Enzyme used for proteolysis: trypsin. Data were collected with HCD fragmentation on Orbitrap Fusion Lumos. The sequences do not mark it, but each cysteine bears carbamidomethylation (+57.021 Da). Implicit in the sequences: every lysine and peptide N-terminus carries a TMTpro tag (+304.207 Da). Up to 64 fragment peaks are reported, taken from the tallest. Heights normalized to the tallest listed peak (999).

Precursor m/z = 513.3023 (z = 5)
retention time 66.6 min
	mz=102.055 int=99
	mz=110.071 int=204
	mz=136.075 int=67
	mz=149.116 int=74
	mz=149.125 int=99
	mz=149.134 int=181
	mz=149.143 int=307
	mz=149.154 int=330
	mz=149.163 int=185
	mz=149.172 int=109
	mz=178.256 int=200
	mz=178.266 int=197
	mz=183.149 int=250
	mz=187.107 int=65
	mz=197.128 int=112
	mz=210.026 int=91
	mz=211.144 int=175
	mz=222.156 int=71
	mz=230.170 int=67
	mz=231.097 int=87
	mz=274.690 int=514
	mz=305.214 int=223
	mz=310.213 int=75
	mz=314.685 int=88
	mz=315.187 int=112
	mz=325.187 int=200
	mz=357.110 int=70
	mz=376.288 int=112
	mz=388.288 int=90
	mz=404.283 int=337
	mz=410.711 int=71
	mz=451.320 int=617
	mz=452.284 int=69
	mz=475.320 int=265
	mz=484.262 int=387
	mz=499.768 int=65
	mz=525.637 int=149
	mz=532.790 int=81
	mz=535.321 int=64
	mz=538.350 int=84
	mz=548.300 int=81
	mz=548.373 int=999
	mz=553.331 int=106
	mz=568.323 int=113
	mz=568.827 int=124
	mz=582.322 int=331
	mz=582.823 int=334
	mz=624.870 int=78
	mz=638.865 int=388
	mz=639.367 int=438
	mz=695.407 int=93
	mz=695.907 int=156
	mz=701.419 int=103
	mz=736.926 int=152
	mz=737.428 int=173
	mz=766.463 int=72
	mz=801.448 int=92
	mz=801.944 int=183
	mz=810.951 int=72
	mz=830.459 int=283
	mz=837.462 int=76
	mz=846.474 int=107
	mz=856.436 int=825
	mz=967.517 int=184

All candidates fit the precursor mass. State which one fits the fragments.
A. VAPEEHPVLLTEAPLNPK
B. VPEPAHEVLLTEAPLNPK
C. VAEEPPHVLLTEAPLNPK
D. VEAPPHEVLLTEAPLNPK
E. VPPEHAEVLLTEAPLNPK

A, i.e. VAPEEHPVLLTEAPLNPK. For the b and y ions, the match counts are 13 for A, 8 for B, 10 for C, 9 for D and 8 for E.

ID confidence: near certain, 99%
Peak annotations: [(451.320, "y1"), (548.373, "y2"), (274.690, "y2²⁺"), (404.283, "b1"), (475.320, "b2"), (701.419, "b4"), (830.459, "b5"), (967.517, "b6"), (484.262, "b6²⁺"), (532.790, "b7²⁺"), (582.322, "b8²⁺"), (638.865, "b9²⁺"), (695.407, "b10²⁺"), (736.926, "b11-H2O²⁺"), (801.448, "b12-H2O²⁺"), (376.288, "a1"), (183.149, "int. PL-CO"), (197.128, "int. PV"), (211.144, "int. PL"), (231.097, "int. TE"), (310.213, "int. PVL"), (325.187, "int. PLN"), (102.055, "Imm-E"), (110.071, "Imm-H"), (305.214, "tag ion"), (582.823, "b8²⁺ M+1"), (639.367, "b9²⁺ M+1"), (695.907, "b10²⁺ M+1"), (737.428, "b11-H2O²⁺ M+1")]